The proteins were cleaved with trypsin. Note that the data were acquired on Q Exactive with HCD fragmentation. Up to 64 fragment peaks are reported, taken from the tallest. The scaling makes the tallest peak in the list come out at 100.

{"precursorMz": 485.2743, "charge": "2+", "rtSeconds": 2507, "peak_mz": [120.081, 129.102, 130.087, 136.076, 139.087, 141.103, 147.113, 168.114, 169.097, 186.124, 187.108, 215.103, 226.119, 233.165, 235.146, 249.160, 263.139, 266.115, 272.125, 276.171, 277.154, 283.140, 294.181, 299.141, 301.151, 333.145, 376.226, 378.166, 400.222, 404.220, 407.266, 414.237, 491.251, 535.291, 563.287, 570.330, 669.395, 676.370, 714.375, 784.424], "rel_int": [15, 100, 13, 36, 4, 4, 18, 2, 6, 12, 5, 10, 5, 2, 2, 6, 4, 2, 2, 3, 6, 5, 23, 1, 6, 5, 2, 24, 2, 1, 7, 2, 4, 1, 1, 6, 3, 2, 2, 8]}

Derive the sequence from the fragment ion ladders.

The precursor ion (m/z 485.2743, charge 2+) has a neutral mass of 968.534 Da.

From the C-terminus, the y series, with water plus one proton (19.018) as its origin:
y1 147.113: +128.095 = K
y2 294.181: +147.068 = F
y3 407.266: +113.085 = L/I
y4 570.330: +163.064 = Y
y5 669.395: +99.065 = V
y6 784.424: +115.029 = D
Subtract the last y ion from the whole peptide (MH+): 185.12 = tentatively G + K, order unknown

b ions read from the N-terminal end; the starting point is a proton (1.007):
b2 186.124: +185.117 = tentatively G + K, order unknown
b3 301.151: +115.027 = D
b4 400.222: +99.071 = V
b5 563.287: +163.065 = Y
b6 676.370: +113.083 = L/I
Delta (MH+ - H2O - last b): 275.16 = tentatively F + K, order unknown

These singly charged ions give only part of the sequence: <185.117>DVYLFK. L is written for L/I.

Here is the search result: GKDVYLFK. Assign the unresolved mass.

GK accounts for the 185.117 gap (calc. 185.116).
The peptide's calculated mass is 968.533 Da.

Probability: 99%
Labelled peaks: 129.102 -> y1-H2O; 136.076 -> imm(Y); 378.166 -> internal-DVY; 294.181 -> y2; 147.113 -> y1; 120.081 -> imm(F); 130.087 -> y1-NH3; 186.124 -> b2; 215.103 -> internal-DV; 784.424 -> y6; 407.266 -> y3; 570.330 -> y4; 169.097 -> b2-NH3; 301.151 -> b3; 277.154 -> y2-NH3; 283.140 -> b3-H2O; 187.108 -> internal-DV-CO; 263.139 -> internal-VY; 491.251 -> internal-DVYL; 276.171 -> y2-H2O; 669.395 -> y5; 235.146 -> internal-VY-CO; 376.226 -> internal-VYL; 676.370 -> b6; 400.222 -> b4; 168.114 -> b2-H2O; 563.287 -> b5; 535.291 -> a5